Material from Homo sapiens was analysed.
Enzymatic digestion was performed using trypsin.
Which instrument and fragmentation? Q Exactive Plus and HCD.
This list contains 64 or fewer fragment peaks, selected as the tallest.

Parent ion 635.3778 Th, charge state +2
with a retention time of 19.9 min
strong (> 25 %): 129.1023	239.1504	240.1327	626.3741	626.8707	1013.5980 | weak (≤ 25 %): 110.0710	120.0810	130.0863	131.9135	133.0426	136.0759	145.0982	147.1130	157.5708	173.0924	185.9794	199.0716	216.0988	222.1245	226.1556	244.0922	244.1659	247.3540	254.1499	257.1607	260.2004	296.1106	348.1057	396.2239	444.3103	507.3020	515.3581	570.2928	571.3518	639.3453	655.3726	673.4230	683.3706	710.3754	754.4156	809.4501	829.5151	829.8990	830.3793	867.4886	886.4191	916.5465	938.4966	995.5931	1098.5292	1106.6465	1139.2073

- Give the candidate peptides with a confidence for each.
  QKPSGVSAALALK, probability 99%

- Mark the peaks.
  - y11, 1013.5980
- b2-H2O, 239.1504
- p-NH3^2, 626.8707
- y1-H2O, 129.1023
- b2-NH3, 240.1327
- p-H2O^2, 626.3741
- y11^2, 507.3020
- y7, 673.4230
- y1, 147.1130
- y10, 916.5465
- y9, 829.5151
- y12^2, 571.3518
- y11-H2O, 995.5931
- b2, 257.1607
- y5, 515.3581
- y1-NH3, 130.0863
- y2, 260.2004
- internal KP, 226.1556

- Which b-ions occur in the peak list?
  b2.

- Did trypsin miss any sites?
  There are none.

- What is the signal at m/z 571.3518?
  That peak, m/z 571.3518, is y12^2: the last 12 residues (KPSGVSAALALK), charge 2+.

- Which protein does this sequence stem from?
  Ribosomal RNA-processing protein 7 homolog A (RRP7A, Q9Y3A4), residues 124 to 136.